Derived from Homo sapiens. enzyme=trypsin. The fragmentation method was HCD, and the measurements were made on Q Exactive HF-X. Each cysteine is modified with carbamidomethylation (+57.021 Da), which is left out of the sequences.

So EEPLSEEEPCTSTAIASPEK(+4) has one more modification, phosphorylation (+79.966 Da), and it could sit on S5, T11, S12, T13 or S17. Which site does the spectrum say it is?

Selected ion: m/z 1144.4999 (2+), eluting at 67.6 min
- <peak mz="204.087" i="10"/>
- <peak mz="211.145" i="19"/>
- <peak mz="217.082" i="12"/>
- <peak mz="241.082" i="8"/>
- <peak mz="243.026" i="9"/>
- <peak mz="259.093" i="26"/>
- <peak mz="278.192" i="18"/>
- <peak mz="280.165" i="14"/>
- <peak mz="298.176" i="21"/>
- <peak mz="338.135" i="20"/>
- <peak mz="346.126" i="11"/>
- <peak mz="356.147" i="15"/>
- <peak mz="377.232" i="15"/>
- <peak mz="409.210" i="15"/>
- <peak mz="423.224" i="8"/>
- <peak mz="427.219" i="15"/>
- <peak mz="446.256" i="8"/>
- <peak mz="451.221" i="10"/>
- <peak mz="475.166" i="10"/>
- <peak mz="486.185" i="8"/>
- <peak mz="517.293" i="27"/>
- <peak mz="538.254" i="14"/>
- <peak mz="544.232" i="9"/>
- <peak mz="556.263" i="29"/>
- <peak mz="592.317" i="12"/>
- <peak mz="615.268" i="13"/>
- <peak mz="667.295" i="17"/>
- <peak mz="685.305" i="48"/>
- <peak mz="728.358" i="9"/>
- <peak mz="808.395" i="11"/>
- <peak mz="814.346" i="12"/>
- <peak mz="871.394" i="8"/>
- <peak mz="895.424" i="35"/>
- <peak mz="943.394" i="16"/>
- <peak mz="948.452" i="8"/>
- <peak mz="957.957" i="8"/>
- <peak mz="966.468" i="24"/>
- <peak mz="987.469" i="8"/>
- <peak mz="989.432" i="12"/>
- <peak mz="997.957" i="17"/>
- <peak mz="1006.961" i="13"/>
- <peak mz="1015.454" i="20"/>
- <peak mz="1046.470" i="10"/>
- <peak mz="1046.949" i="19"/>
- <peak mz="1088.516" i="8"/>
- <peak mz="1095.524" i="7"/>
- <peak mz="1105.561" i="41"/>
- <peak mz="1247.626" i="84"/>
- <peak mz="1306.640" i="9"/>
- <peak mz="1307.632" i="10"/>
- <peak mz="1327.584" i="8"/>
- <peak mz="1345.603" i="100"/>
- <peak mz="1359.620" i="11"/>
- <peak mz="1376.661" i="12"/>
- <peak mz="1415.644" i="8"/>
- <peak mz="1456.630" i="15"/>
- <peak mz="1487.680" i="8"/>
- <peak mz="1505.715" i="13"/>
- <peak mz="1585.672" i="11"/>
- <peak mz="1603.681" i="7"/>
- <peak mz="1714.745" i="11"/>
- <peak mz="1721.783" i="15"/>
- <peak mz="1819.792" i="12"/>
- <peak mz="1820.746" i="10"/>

Agreement with y4 at 544.232, y5 at 615.268 and y6 at 728.358 is found for S17 but not for T13. For y4 at 544.232, y5 at 615.268 and y6 at 728.358, S17 gives a match and placement on S12 gives none. Putting the modification on S17 matches y4 at 544.232, y5 at 615.268 and y6 at 728.358; putting it on T11 does not. With the modification at S17, the peptide reads EEPLSEEEPCTSTAIAS(ph)PEK(+4).

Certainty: high
Peak annotations: 377.232 y3, 544.232 y4, 615.268 y5, 728.358 y6, 987.469 y9, 1088.516 y10, 1345.603 y12, 1603.681 y14, 1015.454 y18++, 259.093 b2, 356.147 b3, 556.263 b5, 685.305 b6, 814.346 b7, 943.394 b8, 446.256 y4-H3PO4, 517.293 y5-H3PO4, 1247.626 y12-H3PO4, 1327.584 y12-H2O, 1376.661 y13-H3PO4, 1456.630 y13-H2O, 1505.715 y14-H3PO4, 1585.672 y14-H2O, 1714.745 y15-H2O, 1721.783 y16-H3PO4, 966.468 y18-H3PO4++, 241.082 b2-H2O, 338.135 b3-H2O, 451.221 b4-H2O, 538.254 b5-H2O, 667.295 b6-H2O, 1095.524 precursor-H3PO4++, 211.145 int PL, 217.082 int SE, 280.165 int PLS-H2O, 298.176 int PLS, 346.126 int SEE, 427.219 int EPLS, 475.166 int SEEE